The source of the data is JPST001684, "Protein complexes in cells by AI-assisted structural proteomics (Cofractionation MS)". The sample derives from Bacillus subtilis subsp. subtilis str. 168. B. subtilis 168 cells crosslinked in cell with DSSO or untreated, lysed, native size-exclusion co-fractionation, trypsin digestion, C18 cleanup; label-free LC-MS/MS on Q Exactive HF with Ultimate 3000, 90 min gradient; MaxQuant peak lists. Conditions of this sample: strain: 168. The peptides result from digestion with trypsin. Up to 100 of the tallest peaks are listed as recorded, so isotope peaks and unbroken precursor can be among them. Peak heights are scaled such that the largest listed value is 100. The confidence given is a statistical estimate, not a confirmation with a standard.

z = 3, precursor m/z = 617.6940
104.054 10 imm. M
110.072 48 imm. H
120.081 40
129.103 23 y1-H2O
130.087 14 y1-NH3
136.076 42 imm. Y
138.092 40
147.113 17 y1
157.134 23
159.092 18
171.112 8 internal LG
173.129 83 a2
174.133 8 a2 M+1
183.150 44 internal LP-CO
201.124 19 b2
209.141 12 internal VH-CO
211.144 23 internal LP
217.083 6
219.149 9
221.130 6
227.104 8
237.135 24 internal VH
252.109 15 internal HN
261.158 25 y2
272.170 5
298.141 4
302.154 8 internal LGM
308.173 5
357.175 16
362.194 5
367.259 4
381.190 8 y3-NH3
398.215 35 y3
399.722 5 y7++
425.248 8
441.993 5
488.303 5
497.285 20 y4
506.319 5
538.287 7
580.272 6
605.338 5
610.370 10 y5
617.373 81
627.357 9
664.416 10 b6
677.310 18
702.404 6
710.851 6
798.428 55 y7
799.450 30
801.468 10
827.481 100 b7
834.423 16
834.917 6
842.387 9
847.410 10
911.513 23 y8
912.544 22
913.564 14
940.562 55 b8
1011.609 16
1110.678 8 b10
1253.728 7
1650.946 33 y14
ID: SLPRPIYILGMIVHNK
Reliability: very high
PTMs: none
Formula: C86H143N23O20S
Error: +0.1 ppm
Intensity explained: 62%
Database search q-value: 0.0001
Protein match: 4-hydroxy-3-methylbut-2-enyl diphosphate reductase (ispH, P54473)
Residues: 30-45
Order not shown by the fragments: S1-L2, P3-I6